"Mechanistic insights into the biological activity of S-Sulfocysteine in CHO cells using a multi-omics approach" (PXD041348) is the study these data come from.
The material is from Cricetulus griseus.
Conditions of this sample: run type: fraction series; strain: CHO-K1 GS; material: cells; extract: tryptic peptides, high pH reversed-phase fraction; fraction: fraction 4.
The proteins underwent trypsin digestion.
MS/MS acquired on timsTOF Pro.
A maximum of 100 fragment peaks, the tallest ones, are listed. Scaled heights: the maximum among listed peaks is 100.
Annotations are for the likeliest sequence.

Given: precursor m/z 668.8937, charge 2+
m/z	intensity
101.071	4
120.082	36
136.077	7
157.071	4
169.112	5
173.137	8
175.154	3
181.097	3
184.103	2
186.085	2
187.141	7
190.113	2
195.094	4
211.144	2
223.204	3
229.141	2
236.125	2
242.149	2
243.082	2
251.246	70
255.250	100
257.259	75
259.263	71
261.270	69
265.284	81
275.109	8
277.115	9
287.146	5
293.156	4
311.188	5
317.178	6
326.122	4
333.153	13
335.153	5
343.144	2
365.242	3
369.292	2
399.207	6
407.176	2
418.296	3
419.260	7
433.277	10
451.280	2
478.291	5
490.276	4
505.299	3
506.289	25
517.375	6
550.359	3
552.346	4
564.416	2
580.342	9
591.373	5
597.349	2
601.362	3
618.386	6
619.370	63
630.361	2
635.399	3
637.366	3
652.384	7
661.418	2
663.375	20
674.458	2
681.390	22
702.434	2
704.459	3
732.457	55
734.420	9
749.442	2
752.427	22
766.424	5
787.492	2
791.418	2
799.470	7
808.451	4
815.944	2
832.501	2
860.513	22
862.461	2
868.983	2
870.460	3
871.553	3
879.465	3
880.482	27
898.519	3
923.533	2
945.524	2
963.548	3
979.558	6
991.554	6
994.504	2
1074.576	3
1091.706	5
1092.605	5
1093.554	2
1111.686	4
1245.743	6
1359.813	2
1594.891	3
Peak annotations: 419.260 is b1+ +[TMTpro]-N | 506.289 is b2+ +S | 619.370 is b3+ +L | 732.457 is b4+ +I | 860.513 is b5+ +Q | 991.554 is b6+ +M | 1092.605 is b7+ +T | 601.362 is b3-H2O+ | 478.291 is a2+ | 591.373 is a3+ | 704.459 is a4+ | 101.071 is immonium Q
Best match: [TMTpro]-NSLIQMTIL (confidence 98%)
Monoisotopic mass: 1335.7757 Da | Mass error: -2.1 ppm | Bond coverage: 7 of 8 | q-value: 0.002 | Measured neutral mass: 1335.773 Da | Cleavage: one end was not made by the enzyme